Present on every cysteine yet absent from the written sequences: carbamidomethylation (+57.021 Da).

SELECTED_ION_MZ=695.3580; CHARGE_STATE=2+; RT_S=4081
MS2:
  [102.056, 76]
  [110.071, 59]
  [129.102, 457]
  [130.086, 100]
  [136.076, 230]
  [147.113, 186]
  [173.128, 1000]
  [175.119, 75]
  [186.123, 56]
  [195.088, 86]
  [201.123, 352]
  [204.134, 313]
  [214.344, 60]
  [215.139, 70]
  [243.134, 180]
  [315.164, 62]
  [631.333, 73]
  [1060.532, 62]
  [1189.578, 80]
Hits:
- SIEDEKIELEGK: probable
Chemical formula: C59H100N14O24
Theoretical neutral mass: 1388.7035 Da
Cleavages seen: 3 of 11
Source protein: GrpE protein homolog (LOC100820521, K7MXZ0)
Location: 143-154
Taxon: Glycine max
Measured neutral mass: 1388.701 Da
Interpreted peaks:
| m/z | ion |
|---|---|
| 102.056 | immonium E |
| 129.102 | y1-18 |
| 130.086 | y1-17 |
| 147.113 | y1 |
| 173.128 | a2 |
| 186.123 | y2-18 |
| 201.123 | b2 |
| 204.134 | y2 |
| 215.139 | int. IE-28 |
| 243.134 | int. IE |
| 315.164 | y3-18 |

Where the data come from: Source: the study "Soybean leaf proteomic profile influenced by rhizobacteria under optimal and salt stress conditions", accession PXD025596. The biological source of the sample is Glycine max. Sample conditions: material: leaf; setting: growth chamber, vermiculite; time: 28 days after planting. Cleavage enzyme: trypsin. Source instrument: Q Exactive HF.